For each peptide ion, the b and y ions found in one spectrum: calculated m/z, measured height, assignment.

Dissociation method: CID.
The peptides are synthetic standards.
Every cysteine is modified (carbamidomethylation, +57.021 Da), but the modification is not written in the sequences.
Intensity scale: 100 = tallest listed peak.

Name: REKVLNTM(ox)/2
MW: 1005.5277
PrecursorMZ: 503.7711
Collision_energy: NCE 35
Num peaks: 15
166.053 11 y(1)
267.101 33 y(2)
286.151 6 b(2)
370.724 6 b(6)^2
381.144 11 y(3)
414.246 14 b(3)
421.248 17 b(7)^2
425.721 11 y(7)^2
494.228 100 y(4)
513.314 17 b(4)
593.296 6 y(5)
626.398 42 b(5)
721.391 6 y(6)
740.441 53 b(6)
841.489 19 b(7)

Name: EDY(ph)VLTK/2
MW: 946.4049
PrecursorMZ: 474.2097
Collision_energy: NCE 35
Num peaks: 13
147.113 13 y(1)
230.660 4 y(4)^2
245.077 3 b(2)
248.160 61 y(2)
352.175 2 y(5)^2
361.245 100 y(3)
409.688 6 y(6)^2
460.313 12 y(4)
587.175 1 b(4)
700.259 1 b(5)
703.343 13 y(5)
801.307 5 b(6)
818.370 1 y(6)

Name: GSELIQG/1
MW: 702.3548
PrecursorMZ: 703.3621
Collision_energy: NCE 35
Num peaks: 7
274.103 2 b(3)
317.182 6 y(3)
387.187 22 b(4)
430.266 2 y(4)
500.271 100 b(5)
559.309 2 y(5)
628.330 60 b(6)

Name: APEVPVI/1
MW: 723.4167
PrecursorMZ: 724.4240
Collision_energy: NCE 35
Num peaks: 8
231.170 1 y(2)
298.140 20 b(3)
328.223 100 y(3)
397.208 78 b(4)
427.292 10 y(4)
494.261 8 b(5)
593.329 50 b(6)
653.387 4 y(6)

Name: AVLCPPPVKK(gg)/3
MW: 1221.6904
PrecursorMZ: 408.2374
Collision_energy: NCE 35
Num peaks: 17
131.081 1 y(1)^2
171.113 16 b(2)
284.197 4 b(3)
293.190 1 y(4)^2
341.716 3 y(5)^2
389.251 9 y(2)
390.242 48 y(6)^2
444.228 7 b(4)
470.258 28 y(7)^2
488.319 4 y(3)
526.800 100 y(8)^2
541.280 5 b(5)
576.334 2 y(9)^2
585.372 10 y(4)
638.333 2 b(6)
682.425 2 y(5)
779.477 20 y(6)

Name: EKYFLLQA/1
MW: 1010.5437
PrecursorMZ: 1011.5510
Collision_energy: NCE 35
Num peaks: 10
331.198 2 y(3)
421.208 5 b(3)
444.282 4 y(4)
568.277 8 b(4)
591.350 3 y(5)
681.361 26 b(5)
754.413 15 y(6)
794.445 82 b(6)
882.508 7 y(7)
922.503 100 b(7)

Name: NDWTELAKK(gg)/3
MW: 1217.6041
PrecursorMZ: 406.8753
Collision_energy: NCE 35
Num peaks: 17
195.129 3 y(2)^2
230.077 33 b(2)
230.648 18 y(3)^2
261.156 7 y(1)
287.190 5 y(4)^2
351.711 3 y(5)^2
389.251 16 y(2)
416.156 8 b(3)
460.288 14 y(3)
479.735 2 b(8)^2
495.274 100 y(7)^2
517.204 2 b(4)
552.788 68 y(8)^2
573.372 24 y(4)
646.247 3 b(5)
702.414 7 y(5)
803.462 2 y(6)

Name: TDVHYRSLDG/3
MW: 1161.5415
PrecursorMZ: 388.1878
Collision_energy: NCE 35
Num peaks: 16
191.066 5 y(2)
217.082 15 b(2)
227.108 5 b(4)^2
308.640 2 b(5)^2
316.150 3 b(3)
355.677 3 y(6)^2
424.206 12 y(7)^2
430.206 3 b(7)^2
453.209 3 b(4)
473.741 89 y(8)^2
486.749 19 b(8)^2
531.254 80 y(9)^2
544.262 100 b(9)^2
547.283 13 y(5)
710.347 7 y(6)
772.374 1 b(6)

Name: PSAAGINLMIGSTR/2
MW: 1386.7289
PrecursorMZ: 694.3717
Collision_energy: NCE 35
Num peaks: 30
256.129 9 b(3)
276.167 5 y(2)
327.166 13 b(4)
363.199 16 y(3)
384.188 10 b(5)
389.218 2 y(7)^2
420.220 48 y(4)
446.239 3 y(8)^2
497.272 27 b(6)
502.781 5 y(9)^2
531.292 10 y(10)^2
533.304 39 y(5)
566.811 17 y(11)^2
602.329 24 y(12)^2
611.315 12 b(7)
645.845 14 y(13)^2
664.345 57 y(6)
724.399 14 b(8)
777.429 31 y(7)
855.439 13 b(9)
891.472 100 y(8)
968.523 25 b(10)
1004.556 21 y(9)
1025.545 4 b(11)
1061.577 57 y(10)
1112.577 3 b(12)
1132.614 25 y(11)
1203.651 18 y(12)
1213.625 3 b(13)
1290.683 8 y(13)

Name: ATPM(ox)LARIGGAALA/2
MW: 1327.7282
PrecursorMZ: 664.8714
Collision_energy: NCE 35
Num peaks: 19
203.139 2 y(2)
274.176 3 y(3)
402.235 1 y(5)
459.256 4 y(6)
464.258 3 b(9)^2
492.768 1 b(10)^2
528.287 15 b(11)^2
563.805 64 b(12)^2
601.301 3 b(6)
620.348 100 b(13)^2
629.353 6 y(13)^2
728.441 3 y(8)
757.403 8 b(7)
799.478 3 y(9)
870.487 14 b(8)
927.508 6 b(9)
984.530 3 b(10)
1055.567 12 b(11)
1126.604 14 b(12)

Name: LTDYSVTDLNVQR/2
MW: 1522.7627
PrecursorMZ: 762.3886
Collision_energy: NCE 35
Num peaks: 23
303.178 11 y(2)
330.166 6 b(3)
402.246 11 y(3)
493.229 7 b(4)
516.289 39 y(4)
580.261 7 b(5)
597.809 3 y(10)^2
629.373 22 y(5)
655.323 6 y(11)^2
679.330 18 b(6)
705.847 2 y(12)^2
744.400 50 y(6)
780.377 4 b(7)
845.448 100 y(7)
895.404 10 b(8)
944.516 32 y(8)
1008.488 12 b(9)
1031.548 41 y(9)
1122.531 5 b(10)
1194.611 9 y(10)
1221.600 8 b(11)
1309.638 10 y(11)
1349.658 4 b(12)

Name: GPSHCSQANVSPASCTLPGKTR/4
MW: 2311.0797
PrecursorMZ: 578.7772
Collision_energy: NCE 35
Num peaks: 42
242.114 1 b(3)
258.161 1 y(7)^3
276.167 1 y(2)
279.672 2 y(5)^2
377.650 2 b(7)^2
396.545 16 y(11)^3
404.262 4 y(3)
413.169 3 b(8)^2
425.556 10 y(12)^3
458.578 3 y(13)^3
461.283 3 y(4)
466.753 2 y(8)^2
470.191 9 b(9)^2
496.593 7 y(14)^3
510.269 9 y(9)^2
519.725 32 b(10)^2
539.203 4 b(5)
545.787 18 y(10)^2
558.336 15 y(5)
563.241 44 b(11)^2
594.314 94 y(11)^2
611.767 2 b(12)^2
626.235 3 b(6)
637.830 100 y(12)^2
645.312 4 y(18)^3
647.286 1 b(13)^2
671.420 2 y(6)
687.364 25 y(13)^2
690.802 3 b(14)^2
690.998 3 y(19)^3
713.330 1 b(21)^3
720.009 1 y(20)^3
744.385 20 y(14)^2
752.360 2 y(21)^3
754.294 5 b(7)
770.817 2 b(15)^2
772.468 2 y(7)
779.904 10 y(15)^2
821.341 1 b(16)^2
825.331 5 b(8)
939.374 2 b(9)
1038.442 2 b(10)

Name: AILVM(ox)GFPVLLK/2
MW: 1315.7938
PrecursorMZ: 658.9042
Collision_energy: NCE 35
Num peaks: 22
260.197 5 y(2)
298.213 20 b(3)
373.281 8 y(3)
397.281 13 b(4)
460.767 16 y(8)^2
472.349 3 y(4)
510.302 35 y(9)^2
544.316 21 b(5)
566.844 100 y(10)^2
569.402 47 y(5)
601.338 13 b(6)
623.386 12 y(11)^2
716.471 10 y(6)
748.406 25 b(7)
773.492 56 y(7)
845.459 2 b(8)
920.527 78 y(8)
944.527 10 b(9)
1019.596 29 y(9)
1057.611 12 b(10)
1132.680 9 y(10)
1170.696 10 b(11)

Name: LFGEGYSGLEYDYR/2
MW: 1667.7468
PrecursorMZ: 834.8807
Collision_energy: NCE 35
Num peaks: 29
261.160 6 b(2)
318.181 5 b(3)
338.182 56 y(2)
447.224 9 b(4)
453.209 13 y(3)
458.214 2 y(7)^2
504.245 3 b(5)
583.262 1 y(9)^2
611.772 4 y(10)^2
616.273 37 y(4)
667.309 14 b(6)
676.294 2 y(11)^2
704.804 29 y(12)^2
745.315 47 y(5)
754.341 6 b(7)
778.339 25 y(13)^2
811.362 3 b(8)
858.399 15 y(6)
915.421 61 y(7)
924.446 9 b(9)
1002.453 100 y(8)
1053.489 13 b(10)
1165.516 22 y(9)
1216.552 6 b(11)
1222.537 52 y(10)
1331.579 23 b(12)
1351.580 6 y(11)
1408.602 25 y(12)
1494.642 2 b(13)